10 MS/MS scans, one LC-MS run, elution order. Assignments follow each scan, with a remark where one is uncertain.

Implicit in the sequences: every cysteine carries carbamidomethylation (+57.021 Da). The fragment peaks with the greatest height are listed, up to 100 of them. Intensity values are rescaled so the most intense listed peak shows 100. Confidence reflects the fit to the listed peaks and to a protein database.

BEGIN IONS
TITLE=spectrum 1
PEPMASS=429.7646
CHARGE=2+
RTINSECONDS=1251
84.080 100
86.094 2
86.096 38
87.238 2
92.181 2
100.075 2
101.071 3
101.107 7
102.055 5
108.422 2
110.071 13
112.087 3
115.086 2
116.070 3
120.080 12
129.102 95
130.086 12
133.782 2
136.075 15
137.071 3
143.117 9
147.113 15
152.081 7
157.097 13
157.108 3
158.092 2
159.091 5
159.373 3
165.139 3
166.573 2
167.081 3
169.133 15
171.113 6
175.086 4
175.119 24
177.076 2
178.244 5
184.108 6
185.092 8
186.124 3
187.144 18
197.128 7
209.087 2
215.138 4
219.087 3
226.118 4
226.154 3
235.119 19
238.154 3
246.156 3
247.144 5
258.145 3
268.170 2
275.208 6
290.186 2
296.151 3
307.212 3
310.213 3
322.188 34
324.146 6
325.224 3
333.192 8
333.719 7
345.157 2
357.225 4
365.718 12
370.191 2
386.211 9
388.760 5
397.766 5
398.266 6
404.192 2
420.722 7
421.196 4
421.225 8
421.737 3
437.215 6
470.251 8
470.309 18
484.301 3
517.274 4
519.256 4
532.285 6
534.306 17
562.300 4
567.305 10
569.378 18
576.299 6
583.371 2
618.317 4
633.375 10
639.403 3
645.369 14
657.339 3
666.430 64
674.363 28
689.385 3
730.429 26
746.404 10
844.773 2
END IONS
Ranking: {"KPVLVM[+15.9949]R": "99%"}
Chemical formula: C38H71N11O9S
Mass error: -1.2 ppm
Bonds covered: 5 of 6
Fragment ions: 84.080 [immonium K-NH3], 86.096 [immonium L/I], 101.107 [a1+], 112.087 [immonium R-NH3], 157.108 [y1-H2O+], 158.092 [y1-NH3+], 175.119 [y1+], 226.154 [b2+], 307.212 [b3-H2O+], 325.224 [b3+], 333.719 [y6-CH4SO++], 357.225 [y3-CH4SO+], 365.718 [y6++], 397.766 [precursor-CH4SO++], 404.192 [y3-NH3+], 421.225 [y3+], 470.309 [y4-CH4SO+], 534.306 [y4+], 569.378 [y5-CH4SO+], 633.375 [y5+], 666.430 [y6-CH4SO+], 730.429 [y6+]

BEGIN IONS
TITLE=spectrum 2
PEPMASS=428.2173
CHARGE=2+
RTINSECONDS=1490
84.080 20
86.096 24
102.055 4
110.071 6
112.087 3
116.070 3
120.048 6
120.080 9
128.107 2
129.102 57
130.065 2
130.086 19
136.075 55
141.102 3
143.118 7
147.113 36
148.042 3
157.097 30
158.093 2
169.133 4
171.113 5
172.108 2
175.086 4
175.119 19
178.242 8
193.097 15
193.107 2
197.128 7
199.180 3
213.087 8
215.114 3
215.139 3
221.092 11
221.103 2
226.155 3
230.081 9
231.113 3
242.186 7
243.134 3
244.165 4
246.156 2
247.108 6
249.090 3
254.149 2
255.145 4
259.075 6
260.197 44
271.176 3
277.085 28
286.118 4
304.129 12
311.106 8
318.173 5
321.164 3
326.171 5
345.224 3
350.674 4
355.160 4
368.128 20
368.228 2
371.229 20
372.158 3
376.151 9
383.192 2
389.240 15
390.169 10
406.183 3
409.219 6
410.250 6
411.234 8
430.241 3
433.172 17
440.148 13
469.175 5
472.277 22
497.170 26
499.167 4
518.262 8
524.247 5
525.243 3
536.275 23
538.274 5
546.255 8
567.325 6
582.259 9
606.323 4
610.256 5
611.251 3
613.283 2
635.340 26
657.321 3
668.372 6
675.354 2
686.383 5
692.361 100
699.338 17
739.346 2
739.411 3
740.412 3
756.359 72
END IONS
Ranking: {"VGYM[+15.9949]ELK": "99%"}
Chemical formula: C38H62N8O12S
Mass error: -0.9 ppm
Bonds covered: 6 of 6
From protein: Lipocalin-like domain-containing protein (CTI18_04615, A0A2G8IAY5)
Location: 133-139
Fragment ions: 84.080 [immonium K-NH3], 86.096 [immonium L/I], 102.055 [immonium E], 129.102 [a2+], 130.086 [y1-NH3+], 136.075 [immonium Y], 147.113 [y1+], 157.097 [b2+], 242.186 [y2-H2O+], 260.197 [y2+], 368.128 [GYM[+15.9949] internal], 371.229 [y3-H2O+], 372.158 [M[+15.9949]EL-H2O internal], 389.240 [y3+], 390.169 [M[+15.9949]EL internal], 440.148 [YM[+15.9949]E internal], 472.277 [y4-CH4SO+], 497.170 [GYM[+15.9949]E internal], 518.262 [y4-H2O+], 536.275 [y4+], 635.340 [y5-CH4SO+], 692.361 [y6-CH4SO+], 699.338 [y5+], 756.359 [y6+]

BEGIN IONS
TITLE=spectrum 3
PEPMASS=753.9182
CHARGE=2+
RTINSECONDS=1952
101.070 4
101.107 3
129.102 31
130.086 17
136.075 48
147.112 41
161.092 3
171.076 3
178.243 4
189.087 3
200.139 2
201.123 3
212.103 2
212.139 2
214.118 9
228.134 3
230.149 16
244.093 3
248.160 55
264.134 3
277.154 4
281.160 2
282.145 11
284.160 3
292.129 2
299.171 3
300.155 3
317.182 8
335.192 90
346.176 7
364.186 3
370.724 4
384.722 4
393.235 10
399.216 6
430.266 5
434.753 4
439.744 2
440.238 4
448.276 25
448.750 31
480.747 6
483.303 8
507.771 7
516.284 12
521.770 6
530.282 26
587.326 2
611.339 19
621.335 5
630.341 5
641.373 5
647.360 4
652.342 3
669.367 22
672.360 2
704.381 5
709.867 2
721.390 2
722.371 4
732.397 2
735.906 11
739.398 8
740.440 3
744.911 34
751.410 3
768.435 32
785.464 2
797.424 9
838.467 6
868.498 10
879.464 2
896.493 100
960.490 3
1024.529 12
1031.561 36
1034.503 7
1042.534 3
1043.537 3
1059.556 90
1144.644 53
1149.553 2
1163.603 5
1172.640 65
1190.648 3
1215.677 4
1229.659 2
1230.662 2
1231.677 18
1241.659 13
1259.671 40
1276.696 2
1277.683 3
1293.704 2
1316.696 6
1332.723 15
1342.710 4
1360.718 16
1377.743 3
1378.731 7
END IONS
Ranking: {"VNLRGEVQYLSTK": "99%"}
Chemical formula: C66H111N19O21
Mass error: +1.1 ppm
Bonds covered: 10 of 12
Fragment ions: 101.070 [immonium Q], 101.107 [immonium K], 129.102 [y1-H2O+], 130.086 [y1-NH3+], 136.075 [immonium Y], 147.112 [y1+], 161.092 [ST-CO internal], 171.076 [ST-H2O internal], 189.087 [ST internal], 200.139 [NL-CO internal], 201.123 [LS internal], 214.118 [b2+], 228.134 [NL internal], 230.149 [y2-H2O+], 248.160 [y2+], 264.134 [QY-CO internal], 277.154 [YL internal], 292.129 [QY internal], 317.182 [y3-H2O+], 335.192 [y3+], 346.176 [YLS-H2O internal], 364.186 [YLS internal], 384.722 [b7++], 430.266 [y4-H2O+], 439.744 [b8-H2O++], 440.238 [b8-NH3++], 448.276 [y4+], 448.750 [b8++], 483.303 [b4+], 521.770 [b9-NH3++], 530.282 [b9++], 611.339 [y5+], 621.335 [b11-H2O++], 630.341 [b11++], 641.373 [a6+], 647.360 [y11++], 652.342 [b6-NH3+], 669.367 [b6+], 704.381 [y12++], 721.390 [y6-H2O+], 722.371 [y6-NH3+], 739.398 [y6+], 740.440 [a7+], 744.911 [precursor-H2O++], 751.410 [b7-NH3+], 768.435 [b7+], 838.467 [y7+], 868.498 [a8+], 879.464 [b8-NH3+], 896.493 [b8+], 1024.529 [y9+], 1031.561 [a9+], 1042.534 [b9-NH3+], 1043.537 [b9-NH3+ 13C], 1059.556 [b9+], 1144.644 [a10+], 1163.603 [y10-NH3+], 1172.640 [b10+], 1231.677 [a11+], 1241.659 [b11-H2O+], 1259.671 [b11+], 1276.696 [y11-NH3+], 1293.704 [y11+], 1332.723 [a12+], 1342.710 [b12-H2O+], 1360.718 [b12+]

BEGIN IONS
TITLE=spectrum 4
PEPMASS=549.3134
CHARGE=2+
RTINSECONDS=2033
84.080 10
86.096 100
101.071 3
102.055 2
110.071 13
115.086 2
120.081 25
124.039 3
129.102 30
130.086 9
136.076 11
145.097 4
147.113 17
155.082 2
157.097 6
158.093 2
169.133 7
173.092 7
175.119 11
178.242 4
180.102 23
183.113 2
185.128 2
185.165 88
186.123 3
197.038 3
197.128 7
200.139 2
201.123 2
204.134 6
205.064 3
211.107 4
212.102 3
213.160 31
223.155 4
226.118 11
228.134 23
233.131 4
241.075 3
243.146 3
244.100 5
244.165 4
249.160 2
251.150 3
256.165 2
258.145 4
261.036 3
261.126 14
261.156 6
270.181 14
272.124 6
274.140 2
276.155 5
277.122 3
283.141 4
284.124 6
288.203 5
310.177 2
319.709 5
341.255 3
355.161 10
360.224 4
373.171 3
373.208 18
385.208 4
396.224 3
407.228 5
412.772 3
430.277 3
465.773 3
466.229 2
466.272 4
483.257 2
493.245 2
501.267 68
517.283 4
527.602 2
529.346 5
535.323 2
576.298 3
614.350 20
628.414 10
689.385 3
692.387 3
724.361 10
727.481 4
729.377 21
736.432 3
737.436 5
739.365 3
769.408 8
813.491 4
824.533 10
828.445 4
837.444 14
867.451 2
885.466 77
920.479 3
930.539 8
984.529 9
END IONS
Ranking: {"IVGVDLPQEK": "99%"}
Chemical formula: C49H84N12O16
Mass error: -0.5 ppm
Bonds covered: 8 of 9
From protein: Small ribosomal subunit protein uS13 (rpsM, A0A2M8TIW9)
Location: 5-14
Fragment ions: 84.080 [immonium K-NH3], 86.096 [immonium L/I], 101.071 [immonium Q], 102.055 [immonium E], 129.102 [y1-H2O+], 130.086 [y1-NH3+], 147.113 [y1+], 157.097 [VG internal], 185.165 [a2+], 213.160 [b2+], 226.118 [PQ internal], 256.165 [VGV internal], 258.145 [y2-H2O+], 270.181 [b3+], 272.124 [GVD internal], 276.155 [y2+], 355.161 [PQE internal], 385.208 [GVDL internal], 483.257 [y4-H2O+], 501.267 [y4+], 614.350 [y5+], 729.377 [y6+], 828.445 [y7+], 867.451 [y8-H2O+], 885.466 [y8+], 984.529 [y9+]

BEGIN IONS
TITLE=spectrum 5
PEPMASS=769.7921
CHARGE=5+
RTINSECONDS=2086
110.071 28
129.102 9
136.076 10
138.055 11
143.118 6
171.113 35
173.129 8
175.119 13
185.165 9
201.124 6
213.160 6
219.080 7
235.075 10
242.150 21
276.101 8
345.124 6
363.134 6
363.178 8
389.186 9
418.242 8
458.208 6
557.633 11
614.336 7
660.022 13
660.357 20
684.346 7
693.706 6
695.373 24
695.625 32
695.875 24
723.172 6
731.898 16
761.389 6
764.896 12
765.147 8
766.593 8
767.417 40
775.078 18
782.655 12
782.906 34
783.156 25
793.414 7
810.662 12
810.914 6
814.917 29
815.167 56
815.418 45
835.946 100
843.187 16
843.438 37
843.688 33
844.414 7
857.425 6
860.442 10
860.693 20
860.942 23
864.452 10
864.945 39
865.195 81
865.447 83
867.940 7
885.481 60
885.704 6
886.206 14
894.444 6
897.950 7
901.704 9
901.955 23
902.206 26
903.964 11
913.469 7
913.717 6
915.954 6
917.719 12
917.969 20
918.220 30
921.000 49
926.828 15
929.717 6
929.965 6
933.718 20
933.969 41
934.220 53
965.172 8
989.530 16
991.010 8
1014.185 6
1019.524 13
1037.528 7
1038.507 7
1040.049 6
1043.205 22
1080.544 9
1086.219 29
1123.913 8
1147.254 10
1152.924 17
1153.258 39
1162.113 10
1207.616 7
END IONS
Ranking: {"IGAM[+15.9949]SLEAYDGRIEPFTHAVHAVRPHQGQIETAAR": "99%"}
Chemical formula: C167H262N52O51S
Mass error: +0.4 ppm
Bonds covered: 20 of 34
Fragment ions: 110.071 [immonium H], 136.076 [immonium Y], 143.118 [a2+], 171.113 [b2+], 175.119 [y1+], 242.150 [b3+], 276.101 [GAM[+15.9949] internal], 363.134 [GAM[+15.9949]S internal], 363.178 [PHQ internal], 389.186 [b4+], 418.242 [y4+], 458.208 [b5-H2O+], 557.633 [y15+++], 614.336 [y17+++], 660.022 [y18+++], 660.357 [y18+++ 13C], 693.706 [y19+++], 731.898 [y13++], 767.417 [y14++], 775.078 [y21+++], 835.946 [y15++], 885.481 [y16++], 921.000 [y17++], 926.828 [y25+++], 965.172 [y26+++], 989.530 [y18++], 1019.524 [y27+++], 1038.507 [b19++], 1040.049 [y19++], 1043.205 [y28+++], 1086.219 [y29+++], 1123.913 [y30+++], 1152.924 [y31+++], 1153.258 [y31+++ 13C], 1162.113 [y21++], 1207.616 [y11+]

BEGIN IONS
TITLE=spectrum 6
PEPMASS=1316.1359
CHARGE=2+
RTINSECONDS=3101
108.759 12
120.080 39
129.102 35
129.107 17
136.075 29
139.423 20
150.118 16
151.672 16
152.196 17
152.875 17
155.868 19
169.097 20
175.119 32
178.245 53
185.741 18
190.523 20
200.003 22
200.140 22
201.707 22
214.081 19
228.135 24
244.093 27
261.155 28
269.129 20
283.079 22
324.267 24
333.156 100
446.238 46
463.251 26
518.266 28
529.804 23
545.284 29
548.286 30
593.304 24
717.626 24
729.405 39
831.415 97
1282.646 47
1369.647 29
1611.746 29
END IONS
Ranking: {"FANLFIQDANGTYNFADLAHFNK": "90%"}
Chemical formula: C122H171N31O35
Mass error: +0.7 ppm
Bonds covered: 7 of 22
Fragment ions: 120.080 [immonium F], 129.102 [y1-H2O+], 136.075 [immonium Y], 261.155 [y2+], 333.156 [b3+], 446.238 [b4+], 545.284 [y4+], 593.304 [b5+], 729.405 [y6+], 1611.746 [y14+]

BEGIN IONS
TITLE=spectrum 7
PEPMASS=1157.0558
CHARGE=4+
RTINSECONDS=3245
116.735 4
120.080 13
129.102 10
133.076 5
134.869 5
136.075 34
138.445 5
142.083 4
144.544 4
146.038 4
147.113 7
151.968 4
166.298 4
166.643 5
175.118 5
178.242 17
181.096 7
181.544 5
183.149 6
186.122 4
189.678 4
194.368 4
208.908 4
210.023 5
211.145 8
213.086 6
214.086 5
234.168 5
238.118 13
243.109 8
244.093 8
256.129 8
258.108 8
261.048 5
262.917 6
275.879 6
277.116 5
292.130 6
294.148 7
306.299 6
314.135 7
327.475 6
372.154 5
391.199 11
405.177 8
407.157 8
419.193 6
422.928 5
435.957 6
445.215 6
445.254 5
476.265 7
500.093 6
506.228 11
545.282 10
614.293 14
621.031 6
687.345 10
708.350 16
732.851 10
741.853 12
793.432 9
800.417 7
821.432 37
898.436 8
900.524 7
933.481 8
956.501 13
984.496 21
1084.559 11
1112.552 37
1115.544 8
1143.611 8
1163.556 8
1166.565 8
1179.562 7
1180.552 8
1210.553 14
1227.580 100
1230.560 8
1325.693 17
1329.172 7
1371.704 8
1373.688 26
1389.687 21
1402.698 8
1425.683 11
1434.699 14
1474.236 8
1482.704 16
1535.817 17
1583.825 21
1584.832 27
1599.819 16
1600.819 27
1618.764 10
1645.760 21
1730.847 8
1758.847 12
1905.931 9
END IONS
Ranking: {"RPYQYLYQDPTGYIFM[+15.9949]NQETFEQIPIPLHQITGADYMK": "60%", "RPYQYLYQDPTGYIFMNQETFEQIPIPLHQITGADYM[+15.9949]K": "30%"}
The doubt is over which residue is modified.
From protein: Elongation factor P (efp, A0A2A6EID5)
Location: 68-105
Fragment ions (top candidate): 120.080 [immonium F], 129.102 [y1-H2O+], 136.075 [immonium Y], 147.113 [y1+], 183.149 [IP-CO internal], 211.145 [IP internal], 213.086 [DP internal], 238.118 [PTG-H2O internal], 243.109 [NQ internal], 244.093 [QD internal], 256.129 [PTG internal], 258.108 [QE internal], 277.116 [FE internal], 292.130 [YQ internal], 314.135 [DPT internal], 372.154 [NQE internal], 405.177 [FEQ internal], 407.157 [YQD internal], 419.193 [PTGY internal], 476.265 [PLHQ internal], 506.228 [QETF internal], 545.282 [b4+], 614.293 [b9++], 687.345 [y12++], 708.350 [b5+], 732.851 [b12-H2O++], 741.853 [b12++], 793.432 [a6+], 821.432 [b6+], 898.436 [y8+], 956.501 [a7+], 984.496 [b7+], 1084.559 [a8+], 1112.552 [b8+], 1163.556 [y10+], 1210.553 [b9-NH3+], 1227.580 [b9+], 1373.688 [y12+], 1425.683 [b11+], 1482.704 [b12+], 1583.825 [y14+], 1584.832 [y14+ 13C], 1645.760 [b13+], 1730.847 [a14+], 1758.847 [b14+], 1905.931 [b15+]

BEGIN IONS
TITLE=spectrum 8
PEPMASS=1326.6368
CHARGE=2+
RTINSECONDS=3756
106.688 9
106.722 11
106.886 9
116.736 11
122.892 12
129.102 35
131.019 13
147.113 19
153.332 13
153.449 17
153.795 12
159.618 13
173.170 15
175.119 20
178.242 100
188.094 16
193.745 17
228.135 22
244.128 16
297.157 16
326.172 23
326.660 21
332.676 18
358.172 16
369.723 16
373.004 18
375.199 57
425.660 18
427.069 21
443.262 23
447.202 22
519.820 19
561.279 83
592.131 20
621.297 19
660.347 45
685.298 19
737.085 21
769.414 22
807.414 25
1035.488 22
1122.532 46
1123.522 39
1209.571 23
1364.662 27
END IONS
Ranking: {"GM[+15.9949]NGVNLSLGTEVEISNNFVWNNK": "90%"}
Chemical formula: C114H178N32O39S
Mass error: -2.2 ppm
Bonds covered: 7 of 23
Fragment ions: 129.102 [y1-H2O+], 147.113 [y1+], 244.128 [y2-NH3+], 358.172 [y3-NH3+], 375.199 [y3+], 561.279 [y4+], 660.347 [y5+], 685.298 [b7-NH3+], 807.414 [y6+], 1122.532 [y9+], 1364.662 [y11+]

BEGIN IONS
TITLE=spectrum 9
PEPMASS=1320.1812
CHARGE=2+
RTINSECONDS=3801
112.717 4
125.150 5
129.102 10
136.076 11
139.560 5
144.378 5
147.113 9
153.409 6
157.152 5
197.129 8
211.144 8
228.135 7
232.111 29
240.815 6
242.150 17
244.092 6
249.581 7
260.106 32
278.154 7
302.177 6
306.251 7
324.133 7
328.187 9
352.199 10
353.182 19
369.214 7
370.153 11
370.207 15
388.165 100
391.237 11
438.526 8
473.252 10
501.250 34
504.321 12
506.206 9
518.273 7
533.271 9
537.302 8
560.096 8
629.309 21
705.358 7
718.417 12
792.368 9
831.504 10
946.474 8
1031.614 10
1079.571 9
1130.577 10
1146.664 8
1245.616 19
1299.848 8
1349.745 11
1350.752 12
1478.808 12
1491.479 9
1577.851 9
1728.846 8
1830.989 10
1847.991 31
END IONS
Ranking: {"CVQIQYPTATGAGFNSIIDVLLMK": "99%"}
Chemical formula: C118H191N29O35S2
Mass error: -0.8 ppm
Bonds covered: 13 of 23
Fragment ions: 129.102 [y1-H2O+], 136.076 [immonium Y], 147.113 [y1+], 228.135 [VQ internal], 232.111 [a2+], 242.150 [QI internal], 260.106 [b2+], 278.154 [y2+], 328.187 [IDV internal], 370.153 [b3-H2O+], 370.207 [QIQ internal], 388.165 [b3+], 391.237 [y3+], 473.252 [a4+], 501.250 [b4+], 504.321 [y4+], 533.271 [QIQY internal], 629.309 [b5+], 718.417 [y6+], 792.368 [b6+], 831.504 [y7+], 1031.614 [y9+], 1349.745 [y12+], 1350.752 [y12+ 13C], 1847.991 [y18+]

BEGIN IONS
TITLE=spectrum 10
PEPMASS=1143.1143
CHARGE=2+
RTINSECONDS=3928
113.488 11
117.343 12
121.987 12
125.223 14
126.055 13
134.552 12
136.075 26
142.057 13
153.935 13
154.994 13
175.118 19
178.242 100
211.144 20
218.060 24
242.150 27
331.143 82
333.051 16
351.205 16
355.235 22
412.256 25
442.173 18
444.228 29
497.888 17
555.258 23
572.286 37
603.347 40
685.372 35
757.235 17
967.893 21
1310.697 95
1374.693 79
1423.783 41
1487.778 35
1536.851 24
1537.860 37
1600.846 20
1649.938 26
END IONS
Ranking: {"CGLLQIILPELVAM[+15.9949]DVVETR": "90%"}
Chemical formula: C100H173N25O31S2
Mass error: -1.3 ppm
Bonds covered: 9 of 19
Fragment ions: 175.118 [y1+], 218.060 [b2+], 331.143 [b3+], 355.235 [LLQ internal], 412.256 [GLLQ internal], 444.228 [b4+], 555.258 [b5-NH3+], 572.286 [b5+], 603.347 [y5+], 685.372 [b6+], 1310.697 [y12-CH4SO+], 1374.693 [y12+], 1423.783 [y13-CH4SO+], 1487.778 [y13+], 1649.938 [y15-CH4SO+]

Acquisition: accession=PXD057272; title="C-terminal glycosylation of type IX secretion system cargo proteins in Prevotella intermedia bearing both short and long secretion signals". The specimen is from Prevotella intermedia ATCC 25611 = DSM 20706. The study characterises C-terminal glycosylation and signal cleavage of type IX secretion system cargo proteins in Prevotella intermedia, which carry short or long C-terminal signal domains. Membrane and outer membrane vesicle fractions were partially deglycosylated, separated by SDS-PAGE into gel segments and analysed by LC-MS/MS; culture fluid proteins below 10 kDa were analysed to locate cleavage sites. Experimental condition: strain: ATCC 25611; medium: brain-heart infusion and tryptic soy broth with hemin, vitamin K and cysteine; time: 24 h growth. Proteins were proteolysed with trypsin. The data come from Orbitrap Fusion Lumos.